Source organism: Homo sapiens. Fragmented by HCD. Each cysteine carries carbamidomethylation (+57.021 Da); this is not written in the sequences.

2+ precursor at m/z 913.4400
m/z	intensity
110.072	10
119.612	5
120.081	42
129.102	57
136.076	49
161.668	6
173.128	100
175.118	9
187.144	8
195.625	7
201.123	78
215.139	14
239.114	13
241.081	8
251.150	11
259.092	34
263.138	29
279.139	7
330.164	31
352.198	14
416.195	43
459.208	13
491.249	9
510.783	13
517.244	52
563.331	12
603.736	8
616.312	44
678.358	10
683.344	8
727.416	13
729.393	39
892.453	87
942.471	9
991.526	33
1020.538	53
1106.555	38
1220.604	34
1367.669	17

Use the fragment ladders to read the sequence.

Precursor m/z 913.4400 at 2+ works out to 1824.865 Da neutral mass.

With water plus a proton (19.018) as the starting point, the y ladder from the C-terminus reads:
y2 279.139: +260.121 = possibly L/I + M(+15.99), or P + Y (order not shown)
y3 416.195: +137.056 = H
y4 517.244: +101.049 = T
y5 616.312: +99.068 = V
y6 729.393: +113.081 = L/I
y7 892.453: +163.060 = Y
y8 991.526: +99.073 = V
y9 1106.555: +115.029 = D
y10 1220.604: +114.049 = N
y11 1367.669: +147.065 = F
Final y -> MH+: 458.20 = an unread stretch

The b ladder begins at 1.007 (a proton) and is read from the N-terminus:
b2 201.123: +200.116 = possibly L/I + S, or T + V (order not shown)
b3 330.164: +129.041 = E
b4 459.208: +129.044 = E

Combined: {200.116}EEFNDVYLVTH{260.121}. These steps give only the mass of each gap. Any L could be I.

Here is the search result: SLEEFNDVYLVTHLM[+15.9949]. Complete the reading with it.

Gap 200.116 -> SL (200.116)
Gap 260.121 -> LM[+15.9949] (260.119)
The whole peptide comes to 1824.860 Da, against 1824.865 measured.

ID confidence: 0.99
Fragment matches:
110.072,immonium H
120.081,immonium F
136.076,immonium Y
173.128,a2
201.123,b2
215.139,y2-64
239.114,internal-TH
241.081,internal-EE-18
251.150,internal-HL
259.092,internal-EE
263.138,internal-VY
279.139,y2
330.164,b3
352.198,y3-64
416.195,y3
459.208,b4
491.249,internal-DVYL
517.244,y4
616.312,y5
729.393,y6
892.453,y7
991.526,y8
1106.555,y9
1220.604,y10
1367.669,y11